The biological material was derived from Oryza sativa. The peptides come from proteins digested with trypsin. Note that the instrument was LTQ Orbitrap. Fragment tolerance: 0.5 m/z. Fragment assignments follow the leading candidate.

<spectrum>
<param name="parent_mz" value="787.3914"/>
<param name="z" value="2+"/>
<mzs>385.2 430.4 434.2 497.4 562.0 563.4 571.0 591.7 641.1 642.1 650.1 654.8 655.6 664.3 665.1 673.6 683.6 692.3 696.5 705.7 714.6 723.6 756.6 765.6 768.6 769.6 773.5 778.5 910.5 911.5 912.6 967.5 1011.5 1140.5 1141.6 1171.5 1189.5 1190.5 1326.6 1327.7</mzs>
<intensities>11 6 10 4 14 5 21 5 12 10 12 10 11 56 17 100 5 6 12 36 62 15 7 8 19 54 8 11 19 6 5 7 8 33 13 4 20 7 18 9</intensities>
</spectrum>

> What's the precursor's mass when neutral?
By the relation M = (m/z − 1.00728) × 2, M is 1572.768 Da.

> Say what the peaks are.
{"434.2": "y3 +WTK", "563.4": "y4 +E", "664.3": "y5 +T", "1189.5": "y10", "673.6": "y11(2+) +R", "385.2": "b3 +IDR", "773.5": "b7", "910.5": "b8 +H", "1011.5": "b9 +T", "1140.5": "b10 +E", "571.0": "b10(2+)", "1326.6": "b11 +W", "714.6": "b12(2+) +T", "1171.5": "y10-H2O", "778.5": "p-H2O(2+)", "665.1": "y5 iso1", "911.5": "b8 iso1", "1141.6": "b10 iso1", "1190.5": "y10 iso1"}

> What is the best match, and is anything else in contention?
IDRPGSFHTEWTK (0.99)

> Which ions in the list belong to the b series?
b3, b7, b8, b9, b10, b11 and b12.

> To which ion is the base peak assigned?
Peak at m/z 673.6, assigned y11(2+): the last 11 residues (RPGSFHTEWTK), charge 2+.

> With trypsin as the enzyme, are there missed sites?
No.